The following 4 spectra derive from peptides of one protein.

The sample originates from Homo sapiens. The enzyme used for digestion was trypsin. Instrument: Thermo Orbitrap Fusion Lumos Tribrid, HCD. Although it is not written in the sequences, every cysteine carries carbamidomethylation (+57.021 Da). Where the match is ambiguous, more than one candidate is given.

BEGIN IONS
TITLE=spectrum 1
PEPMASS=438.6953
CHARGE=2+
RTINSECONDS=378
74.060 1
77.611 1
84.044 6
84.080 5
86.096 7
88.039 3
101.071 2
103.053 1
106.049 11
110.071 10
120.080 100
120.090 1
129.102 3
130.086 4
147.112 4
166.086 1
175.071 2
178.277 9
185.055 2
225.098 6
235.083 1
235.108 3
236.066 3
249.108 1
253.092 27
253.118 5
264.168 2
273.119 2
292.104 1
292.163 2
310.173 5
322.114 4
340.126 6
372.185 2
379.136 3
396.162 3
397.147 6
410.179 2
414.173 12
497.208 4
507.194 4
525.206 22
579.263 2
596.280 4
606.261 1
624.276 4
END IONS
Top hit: DHSGQVFS - near certain
Peak labels: 106.049 (y1), 253.118 (y2), 253.092 (b2), 340.126 (b3), 397.147 (b4), 525.206 (b5), 624.276 (b6), 235.108 (y2-H2O), 235.083 (b2-H2O), 322.114 (b3-H2O), 379.136 (b4-H2O), 507.194 (b5-H2O), 606.261 (b6-H2O), 88.039 (a1), 225.098 (a2), 497.208 (a5), 596.280 (a6), 273.119 (int. SGQ), 372.185 (int. SGQV), 410.179 (int. HSGQ), 84.044 (imm Q-NH3), 101.071 (imm Q), 110.071 (imm H), 120.080 (imm F)

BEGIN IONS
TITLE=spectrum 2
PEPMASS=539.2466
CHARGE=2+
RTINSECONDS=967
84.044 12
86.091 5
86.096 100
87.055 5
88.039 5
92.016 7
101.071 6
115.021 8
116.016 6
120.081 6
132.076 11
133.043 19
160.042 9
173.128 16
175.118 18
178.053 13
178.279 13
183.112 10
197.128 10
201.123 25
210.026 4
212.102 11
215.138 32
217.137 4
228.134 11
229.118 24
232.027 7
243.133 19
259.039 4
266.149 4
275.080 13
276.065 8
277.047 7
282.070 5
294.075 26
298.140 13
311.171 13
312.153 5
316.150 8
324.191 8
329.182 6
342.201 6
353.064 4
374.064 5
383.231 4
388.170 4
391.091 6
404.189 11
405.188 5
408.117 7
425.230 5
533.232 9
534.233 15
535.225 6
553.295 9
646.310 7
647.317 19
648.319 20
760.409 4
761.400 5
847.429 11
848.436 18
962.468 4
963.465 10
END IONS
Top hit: ELVQTVNCD - very likely
Peak labels: 294.075 (y2), 408.117 (y3), 243.133 (b2), 342.201 (b3), 276.065 (y2-H2O), 391.091 (y3-NH3), 324.191 (b3-H2O), 553.295 (b5-H2O), 215.138 (a2), 311.171 (int. VQT-H2O), 329.182 (int. VQT), 84.044 (imm E-H2O), 86.096 (imm L/I), 87.055 (imm N), 88.039 (imm D), 101.071 (imm Q), 133.043 (imm C(cam))

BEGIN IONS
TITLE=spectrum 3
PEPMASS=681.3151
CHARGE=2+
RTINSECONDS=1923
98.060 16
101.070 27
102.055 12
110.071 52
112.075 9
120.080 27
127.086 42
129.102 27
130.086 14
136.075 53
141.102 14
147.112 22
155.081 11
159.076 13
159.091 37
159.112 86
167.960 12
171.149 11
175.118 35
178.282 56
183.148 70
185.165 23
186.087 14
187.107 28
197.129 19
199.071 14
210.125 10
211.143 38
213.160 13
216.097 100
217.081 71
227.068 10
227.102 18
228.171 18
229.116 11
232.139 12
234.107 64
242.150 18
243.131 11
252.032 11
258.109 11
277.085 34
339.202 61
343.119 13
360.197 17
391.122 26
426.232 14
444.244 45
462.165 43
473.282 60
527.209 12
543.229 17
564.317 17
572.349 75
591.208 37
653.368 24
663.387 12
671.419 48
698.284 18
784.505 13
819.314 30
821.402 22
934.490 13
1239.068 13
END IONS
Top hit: M(+15.99)ENAELDVPIQS - near certain
Peak labels: 234.107 (y2), 444.244 (y4), 277.085 (b2), 391.122 (b3), 462.165 (b4), 591.208 (b5), 819.314 (b7), 216.097 (y2-H2O), 217.081 (y2-NH3), 426.232 (y4-H2O), 527.209 (b5-CH4SO), 339.202 (int. PIQ), 101.070 (imm Q), 102.055 (imm E)

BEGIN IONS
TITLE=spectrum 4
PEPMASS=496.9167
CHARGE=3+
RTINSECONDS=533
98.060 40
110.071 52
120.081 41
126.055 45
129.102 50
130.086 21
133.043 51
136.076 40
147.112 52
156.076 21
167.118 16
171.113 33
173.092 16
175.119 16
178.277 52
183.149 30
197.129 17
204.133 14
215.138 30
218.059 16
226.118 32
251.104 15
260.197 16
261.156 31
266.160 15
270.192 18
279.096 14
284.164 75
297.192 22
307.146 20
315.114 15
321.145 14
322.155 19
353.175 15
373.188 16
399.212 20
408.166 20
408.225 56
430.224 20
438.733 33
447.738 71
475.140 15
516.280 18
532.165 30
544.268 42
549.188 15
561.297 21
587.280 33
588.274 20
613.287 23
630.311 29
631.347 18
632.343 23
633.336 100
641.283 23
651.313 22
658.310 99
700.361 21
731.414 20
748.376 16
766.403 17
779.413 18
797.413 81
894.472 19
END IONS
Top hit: RLCNNPTPQFGGK - near certain
Peak labels: 147.112 (y1), 204.133 (y2), 261.156 (y3), 408.225 (y4), 633.336 (y6), 270.192 (b2), 430.224 (b3), 544.268 (b4), 658.310 (b5), 129.102 (y1-H2O), 130.086 (y1-NH3), 641.283 (b5-NH3), 321.145 (b5-NH3++), 630.311 (a5), 373.188 (int. PQF), 120.081 (imm F), 133.043 (imm C(cam))

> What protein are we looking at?
Thrombospondin-1 (THBS1, P07996).

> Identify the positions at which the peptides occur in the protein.
DHSGQVFS (111-118), MENAELDVPIQS (174-185), RLCNNPTPQFGGK (517-529), ELVQTVNCD (985-993).

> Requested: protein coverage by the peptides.
Of 1170 residues, they cover 42 (4%).